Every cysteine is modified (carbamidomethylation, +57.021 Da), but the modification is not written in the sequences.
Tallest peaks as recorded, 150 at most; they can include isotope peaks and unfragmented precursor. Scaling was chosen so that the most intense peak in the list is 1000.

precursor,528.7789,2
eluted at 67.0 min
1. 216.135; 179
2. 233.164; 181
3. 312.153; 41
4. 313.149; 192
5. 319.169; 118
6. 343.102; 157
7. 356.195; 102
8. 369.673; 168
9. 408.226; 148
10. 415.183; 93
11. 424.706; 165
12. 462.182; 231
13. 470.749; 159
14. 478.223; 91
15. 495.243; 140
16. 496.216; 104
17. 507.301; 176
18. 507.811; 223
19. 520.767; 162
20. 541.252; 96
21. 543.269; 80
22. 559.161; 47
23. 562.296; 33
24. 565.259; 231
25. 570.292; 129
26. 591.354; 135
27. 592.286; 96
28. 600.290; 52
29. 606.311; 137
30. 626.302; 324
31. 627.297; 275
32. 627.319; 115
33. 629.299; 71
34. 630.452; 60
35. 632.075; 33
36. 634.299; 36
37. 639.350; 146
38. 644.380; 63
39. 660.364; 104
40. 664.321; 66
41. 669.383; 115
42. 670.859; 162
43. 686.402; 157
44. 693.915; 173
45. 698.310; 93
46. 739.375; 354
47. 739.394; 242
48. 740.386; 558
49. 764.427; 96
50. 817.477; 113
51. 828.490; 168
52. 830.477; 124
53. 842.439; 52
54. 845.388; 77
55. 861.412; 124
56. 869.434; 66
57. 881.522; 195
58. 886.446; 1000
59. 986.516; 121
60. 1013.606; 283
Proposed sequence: AVFLMSNFK
Probability correct: 99%
Modified residues: none
Chemical formula: C50H77N11O12S
Calculated monoisotopic mass: 1055.5474 Da
Precursor error: -3.9 ppm
Residues whose order the peaks leave open: A1-V2, N7-K9
Peak assignments:
408.226  y3
626.302  y5
739.375  y6
886.446  y7
562.296  b5
478.223  y4-NH3
869.434  y7-NH3

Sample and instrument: The origin of the sample is Flavobacterium johnsoniae. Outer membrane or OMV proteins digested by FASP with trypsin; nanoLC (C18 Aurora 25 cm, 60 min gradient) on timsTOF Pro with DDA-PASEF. Conditions of this sample: medium: CYE medium. Protein digestion was performed with trypsin. Acquisition instrument: timsTOF Pro.